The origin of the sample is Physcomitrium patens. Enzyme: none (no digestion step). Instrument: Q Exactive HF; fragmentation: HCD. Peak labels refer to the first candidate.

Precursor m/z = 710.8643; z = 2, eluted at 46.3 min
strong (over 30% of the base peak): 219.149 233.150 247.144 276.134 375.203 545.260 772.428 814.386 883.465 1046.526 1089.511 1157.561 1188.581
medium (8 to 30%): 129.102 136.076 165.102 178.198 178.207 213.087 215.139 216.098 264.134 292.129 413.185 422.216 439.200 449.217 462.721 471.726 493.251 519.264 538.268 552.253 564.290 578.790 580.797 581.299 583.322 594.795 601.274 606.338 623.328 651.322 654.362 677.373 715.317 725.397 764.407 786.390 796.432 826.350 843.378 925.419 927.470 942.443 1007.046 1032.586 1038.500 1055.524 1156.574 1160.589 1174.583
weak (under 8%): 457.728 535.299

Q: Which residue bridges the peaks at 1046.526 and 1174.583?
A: The gap comes to 128.057. The residue that fits is glutamine (Q), residue mass 128.059.

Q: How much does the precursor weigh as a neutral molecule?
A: Using (m/z − 1.00728) × 2, the mass is 1419.714 Da.

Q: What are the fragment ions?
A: 136.08 [imm Y], 215.14 [y2-H2O], 219.15 [a2], 233.15 [y2], 247.14 [b2], 264.13 [int QY-CO], 276.13 [int FQ], 292.13 [int QY], 375.20 [b3], 422.22 [int AHNV], 439.20 [int FQY], 538.27 [b4], 545.26 [b10(2+)], 578.79 [y11-H2O(2+)], 583.32 [y5], 594.80 [b11(2+)], 654.36 [y6], 725.40 [y7], 796.43 [y8], 883.47 [y9], 1046.53 [y10], 1089.51 [b10], 1156.57 [y11-H2O], 1157.56 [y11-NH3], 1160.59 [a11], 1174.58 [y11], 1188.58 [b11]

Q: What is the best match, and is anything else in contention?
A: VFQYSAAAHNVLT - confident

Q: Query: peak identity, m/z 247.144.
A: m/z 247.144 is labelled b2, which refers to the first 2 residues (VF), charge 1+.